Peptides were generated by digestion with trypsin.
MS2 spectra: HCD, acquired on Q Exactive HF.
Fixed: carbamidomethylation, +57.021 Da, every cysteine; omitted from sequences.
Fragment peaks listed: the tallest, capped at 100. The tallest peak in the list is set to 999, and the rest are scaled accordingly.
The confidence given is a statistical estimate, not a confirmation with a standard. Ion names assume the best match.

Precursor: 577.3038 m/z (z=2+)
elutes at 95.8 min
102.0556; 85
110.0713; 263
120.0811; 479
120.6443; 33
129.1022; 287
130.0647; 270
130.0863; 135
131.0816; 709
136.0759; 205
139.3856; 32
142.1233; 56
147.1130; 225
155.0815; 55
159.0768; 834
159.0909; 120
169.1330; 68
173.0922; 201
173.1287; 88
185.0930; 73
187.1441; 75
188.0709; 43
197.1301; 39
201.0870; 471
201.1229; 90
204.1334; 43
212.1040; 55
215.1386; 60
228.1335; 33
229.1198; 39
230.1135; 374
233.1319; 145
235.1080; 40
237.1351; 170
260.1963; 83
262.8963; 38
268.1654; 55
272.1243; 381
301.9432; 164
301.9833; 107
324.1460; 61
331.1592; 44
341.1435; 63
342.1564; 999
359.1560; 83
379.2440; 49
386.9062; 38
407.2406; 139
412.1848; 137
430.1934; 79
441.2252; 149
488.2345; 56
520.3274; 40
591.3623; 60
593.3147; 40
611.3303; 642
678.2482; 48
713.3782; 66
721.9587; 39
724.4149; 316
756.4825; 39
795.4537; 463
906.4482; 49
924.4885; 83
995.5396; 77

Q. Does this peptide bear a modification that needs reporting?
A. None to report.

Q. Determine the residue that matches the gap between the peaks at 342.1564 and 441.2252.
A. The distance between the peaks is 99.0688, which fits the residue mass of valine (V), 99.0684.

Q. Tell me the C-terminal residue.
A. Tryptophan [W].

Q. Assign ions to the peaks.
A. 342.1564 y2 +HW, 441.2252 y3 +V, 611.3303 y5 +GL, 724.4149 y6 +L, 795.4537 y7 +A, 924.4885 y8 +E, 995.5396 y9 +A, 159.0768 b2 +SA, 230.1135 b3 +A, 359.1560 b4 +E, 430.1934 b5 +A, 713.3782 b8 +LGL, 324.1460 y2-H2O, 212.1040 b3-H2O, 341.1435 b4-H2O, 412.1848 b5-H2O, 131.0816 a2, 331.1592 a4, 173.0922 int AE-CO, 201.0870 int AE, 237.1351 int VH, 272.1243 int AAE, 407.2406 int GLVH, 102.0556 imm E, 110.0713 imm H, 159.0909 imm W

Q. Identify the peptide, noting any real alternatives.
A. SAAEALGLVHW - 99%

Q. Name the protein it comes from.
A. Uncharacterized protein (C24_LOCUS10670, A0A5S9X6U9), residues 427 to 437; number of other genes with the same peptide: 2.

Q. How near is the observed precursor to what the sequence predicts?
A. Theoretical m/z 577.3037; mass error +0.3 ppm.

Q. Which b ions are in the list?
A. b2, b3, b4, b5 and b8.